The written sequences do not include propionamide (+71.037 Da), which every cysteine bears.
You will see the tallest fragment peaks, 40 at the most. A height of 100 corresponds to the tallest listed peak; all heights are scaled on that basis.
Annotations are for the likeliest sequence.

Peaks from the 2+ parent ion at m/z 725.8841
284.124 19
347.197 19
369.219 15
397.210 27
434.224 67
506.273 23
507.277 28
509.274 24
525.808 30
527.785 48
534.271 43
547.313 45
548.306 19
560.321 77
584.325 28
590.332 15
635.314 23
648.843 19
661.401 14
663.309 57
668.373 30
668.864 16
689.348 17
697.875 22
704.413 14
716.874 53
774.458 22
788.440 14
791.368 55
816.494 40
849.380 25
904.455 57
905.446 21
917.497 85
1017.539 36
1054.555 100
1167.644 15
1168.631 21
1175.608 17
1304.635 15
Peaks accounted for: y(3) +AEK 347.20, y(4) +S 434.22, y(5) +L 547.31, y(7) +QL 788.44, y(8) +E 917.50, y(9) +H 1054.56, y(9)(2+) 527.79, y(10) +L 1167.64, y(10)(2+) 584.33, y(11)(2+) +E 648.84, b(3) +GPE 284.12, b(4) +L 397.21, b(5) +H 534.27, b(6) +E 663.31, b(7) +Q 791.37, b(8) +L 904.46, b(9) +L 1017.54, b(9)(2+) 509.27, b(11) +SA 1175.61, b(12) +E 1304.64, a(5) 506.27, a(6) 635.31, p-H2O(2+) 716.87
Rank 1: GPELHEQLLSAEK (0.99)
Elemental formula: C63H103N17O22
Precursor mass error: +5.0 ppm
Share of listed intensity explained: 68%
Backbone bonds with an ion: 11 of 12
Observed mass: 1449.754 Da
Peptide ends: one end was not made by the enzyme
Stretches of unproven order: G1-P2

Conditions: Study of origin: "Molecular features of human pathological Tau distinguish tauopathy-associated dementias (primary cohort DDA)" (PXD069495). organism=Homo sapiens. The sample: material: cerebral cortex; clinical group: Alzheimer disease; extract: sarkosyl-insoluble fraction. Protease used: trypsin. MS used: timsTOF Pro.